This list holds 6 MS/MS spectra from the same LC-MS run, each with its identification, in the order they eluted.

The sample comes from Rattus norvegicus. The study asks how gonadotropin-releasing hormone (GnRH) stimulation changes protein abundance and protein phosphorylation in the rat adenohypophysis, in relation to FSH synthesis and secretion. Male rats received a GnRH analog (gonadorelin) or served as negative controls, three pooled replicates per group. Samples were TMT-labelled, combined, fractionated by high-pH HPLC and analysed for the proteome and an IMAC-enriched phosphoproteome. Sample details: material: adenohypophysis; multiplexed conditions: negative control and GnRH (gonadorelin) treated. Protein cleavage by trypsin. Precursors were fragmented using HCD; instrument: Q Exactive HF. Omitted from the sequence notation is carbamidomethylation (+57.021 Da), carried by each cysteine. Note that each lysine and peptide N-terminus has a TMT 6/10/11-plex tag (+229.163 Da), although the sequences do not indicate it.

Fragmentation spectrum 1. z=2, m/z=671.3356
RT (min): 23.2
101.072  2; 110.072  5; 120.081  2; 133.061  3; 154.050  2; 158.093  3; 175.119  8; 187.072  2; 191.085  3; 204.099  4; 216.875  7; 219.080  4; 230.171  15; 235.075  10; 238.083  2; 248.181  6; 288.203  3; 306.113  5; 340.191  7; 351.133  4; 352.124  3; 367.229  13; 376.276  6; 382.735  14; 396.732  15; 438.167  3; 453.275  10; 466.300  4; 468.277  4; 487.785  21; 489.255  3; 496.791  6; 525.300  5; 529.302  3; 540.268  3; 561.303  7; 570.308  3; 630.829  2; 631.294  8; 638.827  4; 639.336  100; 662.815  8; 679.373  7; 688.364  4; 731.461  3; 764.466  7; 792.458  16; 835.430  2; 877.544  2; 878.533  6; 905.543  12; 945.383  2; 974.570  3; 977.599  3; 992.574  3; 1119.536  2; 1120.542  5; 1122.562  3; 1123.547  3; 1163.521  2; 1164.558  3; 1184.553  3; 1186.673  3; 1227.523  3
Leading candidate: CQGIFQGM(ox)R (0.90)
Peak assignments:
101.072  Imm-Q
120.081  Imm-F
158.093  y1-NH3+
175.119  y1+
230.171  intact tag
639.336  p-CH4SO++
662.815  p-NH3++
688.364  b4+
835.430  b5+

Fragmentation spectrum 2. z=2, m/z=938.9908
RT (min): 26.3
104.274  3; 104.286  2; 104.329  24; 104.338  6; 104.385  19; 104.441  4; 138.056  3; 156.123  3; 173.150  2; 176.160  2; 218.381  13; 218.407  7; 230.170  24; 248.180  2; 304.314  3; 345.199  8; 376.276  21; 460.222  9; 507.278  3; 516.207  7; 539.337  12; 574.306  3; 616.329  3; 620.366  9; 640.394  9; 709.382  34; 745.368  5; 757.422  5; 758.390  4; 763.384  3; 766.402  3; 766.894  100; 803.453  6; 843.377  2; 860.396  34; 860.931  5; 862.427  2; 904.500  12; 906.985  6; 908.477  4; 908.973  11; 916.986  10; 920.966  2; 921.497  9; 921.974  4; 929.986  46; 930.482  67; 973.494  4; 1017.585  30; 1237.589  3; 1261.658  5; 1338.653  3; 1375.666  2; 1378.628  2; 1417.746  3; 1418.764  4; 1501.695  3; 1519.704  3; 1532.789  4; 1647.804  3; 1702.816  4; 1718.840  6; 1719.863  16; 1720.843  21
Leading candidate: DDREDITYTYK (0.99)
Peak assignments:
230.170  intact tag
345.199  b1+
376.276  y1+
460.222  b2+
516.207  internal DRED
539.337  y2+
616.329  b3+
640.394  y3+
709.382  y9++
745.368  b4+
758.390  y10-NH3++
766.894  y10++
803.453  y4+
843.377  b5-NH3+
860.396  b5+
904.500  y5+
929.986  p-H2O++
930.482  p-NH3++
973.494  b6+
1017.585  y6+
1237.589  b8+
1261.658  y8+
1338.653  b9+
1417.746  y9+
1501.695  b10+
1532.789  y10+

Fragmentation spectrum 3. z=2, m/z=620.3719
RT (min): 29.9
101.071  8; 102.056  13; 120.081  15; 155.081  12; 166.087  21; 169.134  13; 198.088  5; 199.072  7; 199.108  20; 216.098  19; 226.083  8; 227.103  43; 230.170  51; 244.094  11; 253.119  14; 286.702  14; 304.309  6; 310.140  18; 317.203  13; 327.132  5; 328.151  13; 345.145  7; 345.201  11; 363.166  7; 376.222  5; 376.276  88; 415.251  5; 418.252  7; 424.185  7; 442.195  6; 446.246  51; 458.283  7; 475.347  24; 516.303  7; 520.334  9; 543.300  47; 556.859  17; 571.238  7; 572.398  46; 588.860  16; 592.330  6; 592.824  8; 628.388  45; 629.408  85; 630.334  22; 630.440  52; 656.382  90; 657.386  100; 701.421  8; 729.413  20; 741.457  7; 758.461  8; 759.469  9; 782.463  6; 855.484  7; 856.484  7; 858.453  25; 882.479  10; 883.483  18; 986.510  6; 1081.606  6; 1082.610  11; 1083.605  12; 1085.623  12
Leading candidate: DLYVSGK (0.85)
Peak assignments:
230.170  intact tag
317.203  a1+
345.201  b1+
376.276  y1+
458.283  b2+
520.334  y3+
782.463  y5+
Likely also present: SEPIPETNEGPVK, charge 3, m/z 619.01; its peaks: b2+ 446.246, y2+ 475.347, b3+ 543.300, y3+ 572.398, b4+ 656.382, y5+ 758.461, b6+ 882.479

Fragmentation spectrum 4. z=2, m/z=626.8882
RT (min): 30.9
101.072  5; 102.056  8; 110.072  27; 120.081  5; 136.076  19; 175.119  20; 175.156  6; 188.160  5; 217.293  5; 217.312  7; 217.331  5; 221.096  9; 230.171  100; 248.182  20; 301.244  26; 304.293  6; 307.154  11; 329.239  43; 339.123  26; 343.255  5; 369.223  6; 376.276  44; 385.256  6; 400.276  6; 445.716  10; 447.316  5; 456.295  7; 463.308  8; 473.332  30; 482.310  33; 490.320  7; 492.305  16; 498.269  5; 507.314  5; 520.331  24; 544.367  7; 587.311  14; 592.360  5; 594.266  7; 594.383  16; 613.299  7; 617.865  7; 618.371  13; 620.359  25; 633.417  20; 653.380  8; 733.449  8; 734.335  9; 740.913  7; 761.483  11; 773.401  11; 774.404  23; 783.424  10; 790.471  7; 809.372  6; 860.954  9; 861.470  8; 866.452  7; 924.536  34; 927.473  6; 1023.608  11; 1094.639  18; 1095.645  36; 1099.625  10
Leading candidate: VYQLGSK (0.99)
Peak assignments:
101.072  Imm-Q
136.076  Imm-Y
230.171  intact tag
301.244  a1+
329.239  b1+
376.276  y1+
463.308  y2+
492.305  b2+
520.331  y3+
592.360  a3+
618.371  p-NH3++
620.359  b3+
633.417  y4+
733.449  b4+
761.483  y5+
790.471  b5+
924.536  y6+

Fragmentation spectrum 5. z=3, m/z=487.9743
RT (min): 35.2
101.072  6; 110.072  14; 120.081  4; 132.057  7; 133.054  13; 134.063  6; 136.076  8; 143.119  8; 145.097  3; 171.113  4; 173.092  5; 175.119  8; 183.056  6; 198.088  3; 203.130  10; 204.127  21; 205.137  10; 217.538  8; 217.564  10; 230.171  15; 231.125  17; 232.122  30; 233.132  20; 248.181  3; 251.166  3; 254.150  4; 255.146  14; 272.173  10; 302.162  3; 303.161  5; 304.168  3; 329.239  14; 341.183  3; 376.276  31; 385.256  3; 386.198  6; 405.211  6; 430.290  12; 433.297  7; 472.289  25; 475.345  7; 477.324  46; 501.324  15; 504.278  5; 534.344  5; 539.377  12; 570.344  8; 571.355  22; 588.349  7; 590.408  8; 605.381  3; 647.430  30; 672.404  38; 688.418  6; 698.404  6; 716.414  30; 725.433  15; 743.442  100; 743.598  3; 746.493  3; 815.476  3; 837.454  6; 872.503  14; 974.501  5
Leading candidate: SIASQVGITK (0.99)
Peak assignments:
101.072  Imm-Q
230.171  intact tag
376.276  y1+
430.290  b2+
472.289  y7-H2O++
477.324  y2+
501.324  b3+
570.344  b4-H2O+
590.408  y3+
647.430  y4+
688.418  a5+
698.404  b5-H2O+
716.414  b5+
746.493  y5+
815.476  b6+
872.503  b7+
Likely also present: VPLVAMHHAYVVTER, charge 4, m/z 488.53; its peaks: y1+ 175.119, y3+ 405.211, y4+ 504.278, b3+ 539.377, y8+ 974.501

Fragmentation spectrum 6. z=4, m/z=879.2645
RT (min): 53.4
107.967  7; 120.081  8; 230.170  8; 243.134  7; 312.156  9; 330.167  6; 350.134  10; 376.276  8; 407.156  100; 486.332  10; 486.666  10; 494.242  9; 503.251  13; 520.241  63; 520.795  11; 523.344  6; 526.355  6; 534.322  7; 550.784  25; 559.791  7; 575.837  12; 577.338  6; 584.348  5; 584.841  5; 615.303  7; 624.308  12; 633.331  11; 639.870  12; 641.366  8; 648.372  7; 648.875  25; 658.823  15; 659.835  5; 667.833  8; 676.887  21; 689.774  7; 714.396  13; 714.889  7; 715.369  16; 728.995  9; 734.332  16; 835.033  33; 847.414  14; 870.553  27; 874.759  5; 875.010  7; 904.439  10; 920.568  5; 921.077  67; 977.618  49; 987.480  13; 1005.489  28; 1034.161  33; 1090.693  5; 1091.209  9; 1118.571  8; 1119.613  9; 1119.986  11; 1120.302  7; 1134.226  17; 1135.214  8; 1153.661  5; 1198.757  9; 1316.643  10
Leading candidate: QTCDLGTLESLLLTAPDRPKPLLFK (0.99)
Peak assignments:
120.081  Imm-F
230.170  intact tag
243.134  internal LE
312.156  internal LES-H2O
330.167  internal LES
376.276  y1+
486.332  y8+++
486.666  y8+++ M+1
523.344  y2+
689.774  y14+++
728.995  y8++
734.332  b4+
835.033  y10++
847.414  b5+
870.553  y11++
874.759  p-H2O++++
875.010  p-NH3++++
904.439  b6+
921.077  y12++
977.618  y13++
987.480  b7-H2O+
1005.489  b7+
1034.161  y14++
1090.693  y15++
1118.571  b8+
1134.226  y16++
1316.643  b10-H2O+